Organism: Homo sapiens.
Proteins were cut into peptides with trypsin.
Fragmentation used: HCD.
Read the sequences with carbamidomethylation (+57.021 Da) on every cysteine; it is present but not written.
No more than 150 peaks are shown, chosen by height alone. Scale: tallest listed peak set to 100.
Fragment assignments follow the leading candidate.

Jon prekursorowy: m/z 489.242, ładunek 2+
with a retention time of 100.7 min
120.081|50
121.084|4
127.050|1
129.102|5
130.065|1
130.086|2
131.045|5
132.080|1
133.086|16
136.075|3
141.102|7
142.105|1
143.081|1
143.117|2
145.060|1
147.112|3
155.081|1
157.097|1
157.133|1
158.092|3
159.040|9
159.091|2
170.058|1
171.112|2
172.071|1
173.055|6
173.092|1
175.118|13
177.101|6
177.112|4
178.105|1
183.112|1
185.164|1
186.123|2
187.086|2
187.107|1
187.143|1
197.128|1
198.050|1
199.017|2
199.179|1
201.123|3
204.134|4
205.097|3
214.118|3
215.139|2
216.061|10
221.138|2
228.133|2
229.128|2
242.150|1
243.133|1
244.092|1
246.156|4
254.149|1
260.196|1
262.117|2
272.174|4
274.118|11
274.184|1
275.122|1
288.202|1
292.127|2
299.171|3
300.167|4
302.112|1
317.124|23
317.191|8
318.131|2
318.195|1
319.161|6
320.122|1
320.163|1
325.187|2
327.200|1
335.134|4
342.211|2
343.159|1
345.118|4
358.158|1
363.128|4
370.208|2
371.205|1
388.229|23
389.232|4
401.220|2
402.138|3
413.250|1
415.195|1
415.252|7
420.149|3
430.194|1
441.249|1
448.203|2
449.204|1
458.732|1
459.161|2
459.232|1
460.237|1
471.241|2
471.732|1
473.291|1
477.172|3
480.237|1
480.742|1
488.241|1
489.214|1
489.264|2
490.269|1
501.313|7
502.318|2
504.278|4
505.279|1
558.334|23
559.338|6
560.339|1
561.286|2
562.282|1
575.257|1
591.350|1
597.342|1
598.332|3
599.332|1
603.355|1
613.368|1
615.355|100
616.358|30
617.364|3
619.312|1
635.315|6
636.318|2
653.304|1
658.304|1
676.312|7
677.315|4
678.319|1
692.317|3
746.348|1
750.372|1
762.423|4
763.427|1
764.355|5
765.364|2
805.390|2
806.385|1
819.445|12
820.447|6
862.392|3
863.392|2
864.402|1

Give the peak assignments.
175.118 y1+; 246.156 y2+; 317.191 y3+; 388.229 y4+; 501.313 y5+; 558.334 y6+; 615.355 y7+; 762.423 y8+; 819.445 y9+; 159.040 b1+; 216.061 b2+; 363.128 b3+; 420.149 b4+; 477.172 b5+; 158.092 y1-NH3+; 229.128 y2-NH3+; 300.167 y3-NH3+; 371.205 y4-NH3+; 598.332 y7-NH3+; 198.050 b2-H2O+; 345.118 b3-H2O+; 402.138 b4-H2O+; 459.161 b5-H2O+; 131.045 a1+; 335.134 a3+; 480.237 precursor-H2O++; 143.081 int(AA); 143.117 int(GL-CO); 171.112 int(GL); 177.101 int(GF-CO); 205.097 int(GF); 214.118 int(AAA); 228.133 int(GGL); 242.150 int(GLA); 262.117 int(GFG); 299.171 int(GGLA); 327.200 int(LAAA); 120.081 F immonium; 121.084 F immonium isotope; 178.105 int(GF-CO) isotope; 318.195 y3+ isotope; 389.232 y4+ isotope; 480.742 precursor-H2O++ isotope; 502.318 y5+ isotope; 559.338 y6+ isotope; 560.339 y6+ 2nd isotope; 599.332 y7-NH3+ isotope; 616.358 y7+ isotope; 617.364 y7+ 2nd isotope; 763.427 y8+ isotope; 820.447 y9+ isotope

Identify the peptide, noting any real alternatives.
[+43.0058]-DGFGGLAAAR
Est. probability: 0.99